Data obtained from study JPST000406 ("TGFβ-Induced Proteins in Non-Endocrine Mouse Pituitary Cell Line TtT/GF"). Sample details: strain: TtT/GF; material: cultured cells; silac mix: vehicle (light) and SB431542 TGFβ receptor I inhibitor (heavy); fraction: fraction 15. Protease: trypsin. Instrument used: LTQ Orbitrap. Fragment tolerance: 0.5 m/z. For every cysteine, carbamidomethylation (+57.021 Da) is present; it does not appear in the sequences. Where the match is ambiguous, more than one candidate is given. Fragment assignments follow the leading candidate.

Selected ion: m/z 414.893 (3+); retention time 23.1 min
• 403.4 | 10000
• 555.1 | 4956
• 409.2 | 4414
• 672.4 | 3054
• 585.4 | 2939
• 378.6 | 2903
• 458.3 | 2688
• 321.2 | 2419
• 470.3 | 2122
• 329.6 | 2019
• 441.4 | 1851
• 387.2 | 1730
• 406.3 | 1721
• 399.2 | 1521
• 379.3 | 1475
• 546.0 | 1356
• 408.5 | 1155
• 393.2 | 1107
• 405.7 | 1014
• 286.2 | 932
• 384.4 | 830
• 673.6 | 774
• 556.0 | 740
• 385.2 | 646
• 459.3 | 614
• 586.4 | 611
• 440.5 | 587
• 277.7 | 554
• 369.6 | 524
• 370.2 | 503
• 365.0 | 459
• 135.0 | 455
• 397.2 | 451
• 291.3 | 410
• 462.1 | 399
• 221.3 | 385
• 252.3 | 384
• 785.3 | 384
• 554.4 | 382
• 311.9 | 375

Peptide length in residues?
It contains 11 residues.

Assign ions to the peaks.
252.3 -> y2, 399.2 -> y3, 470.3 -> y4, 585.4 -> y5, 672.4 -> y6, 785.3 -> y7, 393.2 -> y7²⁺, 555.1 -> y10²⁺, 321.2 -> b3, 458.3 -> b4, 286.2 -> b5²⁺, 329.6 -> b6²⁺, 387.2 -> b7²⁺, 384.4 -> y7-H2O²⁺, 546.0 -> y10-H2O²⁺, 554.4 -> b5-NH3, 409.2 -> parent-H2O³⁺, 459.3 -> b4 M+1, 586.4 -> y5 M+1, 673.6 -> y6 M+1

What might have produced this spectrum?
K[+6.0201]GEHLSDAFAR[+6.0201] - near certain, 99%